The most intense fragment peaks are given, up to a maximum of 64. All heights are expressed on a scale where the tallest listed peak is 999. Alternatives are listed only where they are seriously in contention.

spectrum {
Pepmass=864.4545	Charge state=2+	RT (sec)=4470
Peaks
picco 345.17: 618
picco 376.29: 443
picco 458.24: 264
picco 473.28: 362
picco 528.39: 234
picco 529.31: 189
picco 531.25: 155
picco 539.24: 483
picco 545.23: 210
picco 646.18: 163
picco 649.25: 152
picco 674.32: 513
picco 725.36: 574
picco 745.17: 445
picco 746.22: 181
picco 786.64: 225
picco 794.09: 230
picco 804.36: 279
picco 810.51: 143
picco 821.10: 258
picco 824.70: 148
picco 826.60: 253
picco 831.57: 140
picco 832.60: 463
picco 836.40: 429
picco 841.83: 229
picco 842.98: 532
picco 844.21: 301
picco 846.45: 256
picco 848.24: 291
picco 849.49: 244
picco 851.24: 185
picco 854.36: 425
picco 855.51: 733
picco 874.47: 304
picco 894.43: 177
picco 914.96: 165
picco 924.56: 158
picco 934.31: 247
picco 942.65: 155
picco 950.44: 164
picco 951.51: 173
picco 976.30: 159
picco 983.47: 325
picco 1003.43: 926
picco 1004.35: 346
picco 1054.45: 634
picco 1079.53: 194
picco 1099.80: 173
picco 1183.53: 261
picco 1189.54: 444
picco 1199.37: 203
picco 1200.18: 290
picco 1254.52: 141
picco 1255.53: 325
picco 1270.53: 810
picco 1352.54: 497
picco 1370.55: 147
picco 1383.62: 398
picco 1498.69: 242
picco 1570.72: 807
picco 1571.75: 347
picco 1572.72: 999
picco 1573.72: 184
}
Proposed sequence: (tmt)-N(deam)ISEAEEWYK(tmt), confident, 99%
Formula: C73[13C]8H120N14[15N]2O25 | Calculated mass: 1726.8820 Da | Precursor error: +7.2 ppm | Matched intensity: 46% | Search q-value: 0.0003 | Protein match: Desmin (DES, P17661) | Location: 288-297 | Protein's organism: Homo sapiens | Precursor neutral mass: 1726.894 Da | Stretches of unproven order: none
Fragment assignments:
- y1, 376.29
- y2, 539.24
- y3, 725.36
- y4, 854.36
- y5, 983.47
- y6, 1054.45
- y7, 1183.53
- y8, 1270.53
- y9, 1383.62
- b1, 345.17
- b2, 458.24
- b3, 545.23
- b4, 674.32
- b6, 874.47
- b7, 1003.43
- b8, 1189.54
- b9, 1352.54
- y4-H2O, 836.40
- p-H2O(2+), 855.51
- b7+i, 1004.35

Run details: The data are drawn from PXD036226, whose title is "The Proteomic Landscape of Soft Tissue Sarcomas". Species sampled: Homo sapiens. The sample was digested using trypsin. Fragmentation: CID; instrument: Orbitrap Fusion Lumos. Fragment masses are of low resolution, good to about 0.5 m/z.